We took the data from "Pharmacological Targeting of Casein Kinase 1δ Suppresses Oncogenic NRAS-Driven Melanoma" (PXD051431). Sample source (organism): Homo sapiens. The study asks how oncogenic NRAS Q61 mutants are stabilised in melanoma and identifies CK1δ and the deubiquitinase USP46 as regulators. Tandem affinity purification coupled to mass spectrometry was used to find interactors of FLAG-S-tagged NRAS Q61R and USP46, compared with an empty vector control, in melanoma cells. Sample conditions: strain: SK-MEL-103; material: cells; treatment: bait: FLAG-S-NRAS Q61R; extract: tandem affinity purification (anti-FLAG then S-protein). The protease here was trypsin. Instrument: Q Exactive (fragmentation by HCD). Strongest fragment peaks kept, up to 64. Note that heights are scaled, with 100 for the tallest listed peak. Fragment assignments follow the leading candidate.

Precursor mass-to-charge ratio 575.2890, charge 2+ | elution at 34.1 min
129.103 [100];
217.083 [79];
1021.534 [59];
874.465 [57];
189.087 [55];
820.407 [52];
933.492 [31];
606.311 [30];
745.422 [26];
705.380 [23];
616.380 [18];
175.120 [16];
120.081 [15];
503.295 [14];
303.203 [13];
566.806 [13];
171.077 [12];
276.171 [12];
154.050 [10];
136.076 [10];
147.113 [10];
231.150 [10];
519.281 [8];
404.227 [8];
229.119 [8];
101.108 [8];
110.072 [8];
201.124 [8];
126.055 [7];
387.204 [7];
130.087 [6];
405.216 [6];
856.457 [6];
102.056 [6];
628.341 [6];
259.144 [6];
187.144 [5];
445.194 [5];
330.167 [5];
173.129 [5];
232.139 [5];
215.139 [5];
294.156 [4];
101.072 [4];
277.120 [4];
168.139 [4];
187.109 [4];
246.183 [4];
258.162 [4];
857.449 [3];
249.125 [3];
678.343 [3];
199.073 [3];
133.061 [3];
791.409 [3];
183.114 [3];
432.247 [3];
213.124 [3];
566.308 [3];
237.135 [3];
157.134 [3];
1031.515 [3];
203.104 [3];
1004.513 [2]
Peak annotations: 147.113 = y1 +K, 246.183 = y2 +V, 303.203 = y3 +G, 432.247 = y4 +E, 519.281 = y5 +S, 606.311 = y6 +S, 705.380 = y7 +V, 820.407 = y8 +D, 933.492 = y9 +I, 217.083 = b2 +SE, 330.167 = b3 +I, 445.194 = b4 +D, 129.103 = y1-H2O, 130.087 = y1-NH3, 199.073 = b2-H2O, 189.087 = a2, 101.108 = imm. K, 102.056 = imm. E
Putative IDs:
#1 SEIDVSSEGVK (confidence 99%)
Mods: none; Elemental formula: C47H80N12O21; Backbone bonds with an ion: 9 of 10; Protein match: EF-hand domain-containing protein D2 (EFHD2, Q96C19); Residues: 178-188; Termini: one end was not made by the enzyme